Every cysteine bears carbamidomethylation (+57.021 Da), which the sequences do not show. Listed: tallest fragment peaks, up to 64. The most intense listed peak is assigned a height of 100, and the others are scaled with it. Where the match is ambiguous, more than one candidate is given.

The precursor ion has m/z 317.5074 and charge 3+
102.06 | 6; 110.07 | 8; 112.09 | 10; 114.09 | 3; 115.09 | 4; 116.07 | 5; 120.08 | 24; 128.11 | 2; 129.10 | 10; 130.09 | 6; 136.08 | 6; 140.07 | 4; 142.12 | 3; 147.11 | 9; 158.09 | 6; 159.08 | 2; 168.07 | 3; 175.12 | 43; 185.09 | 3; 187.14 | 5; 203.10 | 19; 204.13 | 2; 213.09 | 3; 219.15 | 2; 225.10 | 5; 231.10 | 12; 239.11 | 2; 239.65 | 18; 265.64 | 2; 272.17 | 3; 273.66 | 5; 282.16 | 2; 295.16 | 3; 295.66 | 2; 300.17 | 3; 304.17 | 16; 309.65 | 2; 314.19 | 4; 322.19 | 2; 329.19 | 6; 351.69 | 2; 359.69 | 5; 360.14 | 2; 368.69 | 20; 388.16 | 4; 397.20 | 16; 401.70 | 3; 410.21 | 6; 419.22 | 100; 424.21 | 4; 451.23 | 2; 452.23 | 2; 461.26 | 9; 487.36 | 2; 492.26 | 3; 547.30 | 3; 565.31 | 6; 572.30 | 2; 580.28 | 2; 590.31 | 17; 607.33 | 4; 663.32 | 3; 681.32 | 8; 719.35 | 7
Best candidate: ITEEFRR
Probability: 99%
Could also be: none
Formula: C41H67N13O13
Calculated mass: 949.4981 Da
Explained intensity: 67%
Cleavages seen: 5 of 6
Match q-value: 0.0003
Protein's organism: Bombyx mori
Observed mass: 949.500 Da
Residues the ladder does not order: F5-R6
Peak identities:
102.06,Imm-E
112.09,Imm-R-NH3
120.08,Imm-F
158.09,y1-NH3
175.12,y1
187.14,a2
203.10,TE-CO internal
213.09,TE-H2O internal
231.10,TE internal
239.65,y3++
295.16,y4-H2O++
295.66,y4-NH3++
304.17,y4++
314.19,y2-NH3
359.69,y5-H2O++
360.14,TEE internal
368.69,y5++
410.21,y6-H2O++
419.22,y6++
461.26,y3-NH3
590.31,y4-NH3
607.33,y4
719.35,y5-NH3

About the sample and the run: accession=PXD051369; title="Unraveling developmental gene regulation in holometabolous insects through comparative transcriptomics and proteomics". Sample source (organism): Bombyx mori. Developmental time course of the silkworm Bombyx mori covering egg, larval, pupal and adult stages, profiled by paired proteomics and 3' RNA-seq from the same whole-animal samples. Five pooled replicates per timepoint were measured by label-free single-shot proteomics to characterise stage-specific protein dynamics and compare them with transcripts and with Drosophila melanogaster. Recorded for this sample: material: whole animal; time: pupa, day 3 post-pupation; stage: pupa. For digestion, trypsin was used. Tandem mass spectra were obtained on Orbitrap Exploris 480 by means of HCD fragmentation.